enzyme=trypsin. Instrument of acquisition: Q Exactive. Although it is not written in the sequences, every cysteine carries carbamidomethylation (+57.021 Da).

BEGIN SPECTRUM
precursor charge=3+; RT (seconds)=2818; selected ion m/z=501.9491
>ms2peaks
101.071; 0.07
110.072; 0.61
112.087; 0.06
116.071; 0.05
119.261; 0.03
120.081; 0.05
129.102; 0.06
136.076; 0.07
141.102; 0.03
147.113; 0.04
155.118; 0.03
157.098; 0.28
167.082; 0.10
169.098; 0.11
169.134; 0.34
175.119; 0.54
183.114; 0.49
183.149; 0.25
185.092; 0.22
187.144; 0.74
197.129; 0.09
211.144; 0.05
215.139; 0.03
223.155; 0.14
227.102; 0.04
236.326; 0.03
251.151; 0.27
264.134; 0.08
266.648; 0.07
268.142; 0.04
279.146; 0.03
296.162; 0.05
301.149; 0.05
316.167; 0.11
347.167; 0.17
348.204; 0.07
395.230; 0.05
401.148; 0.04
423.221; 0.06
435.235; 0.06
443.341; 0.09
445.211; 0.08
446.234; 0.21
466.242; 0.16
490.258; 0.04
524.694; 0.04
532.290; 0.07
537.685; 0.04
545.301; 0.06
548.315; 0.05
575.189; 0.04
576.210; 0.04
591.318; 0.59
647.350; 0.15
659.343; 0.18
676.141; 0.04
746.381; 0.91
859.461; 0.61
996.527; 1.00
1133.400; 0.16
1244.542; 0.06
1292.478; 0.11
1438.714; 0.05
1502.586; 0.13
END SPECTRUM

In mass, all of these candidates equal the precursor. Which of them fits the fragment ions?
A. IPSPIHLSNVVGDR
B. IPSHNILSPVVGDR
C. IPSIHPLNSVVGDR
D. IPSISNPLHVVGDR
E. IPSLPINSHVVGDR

It is A, IPSPIHLSNVVGDR. Matched b and y fragment ions: 11 for A, 7 for B, 9 for C, 6 for D and 7 for E.

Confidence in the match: 99%
What each peak is: imm(H) at 110.072, imm(R-NH3) at 112.087, int VG-CO at 129.102, int VG at 157.098, int PS-H2O at 167.082, y(1) at 175.119, a(2) at 183.149, int PS at 185.092, b(2) at 211.144, int IH-CO at 223.155, int IH at 251.151, int SNV at 301.149, y(3) at 347.167, int PIH at 348.204, b(4) at 395.230, int SPIH at 435.235, y(4) at 446.234, y(9)-NH3++ at 490.258, int PSPIH at 532.290, y(5) at 545.301, int PIHLS at 548.315, y(12)++ at 647.350, y(6) at 659.343, y(7) at 746.381, y(8) at 859.461, y(9) at 996.527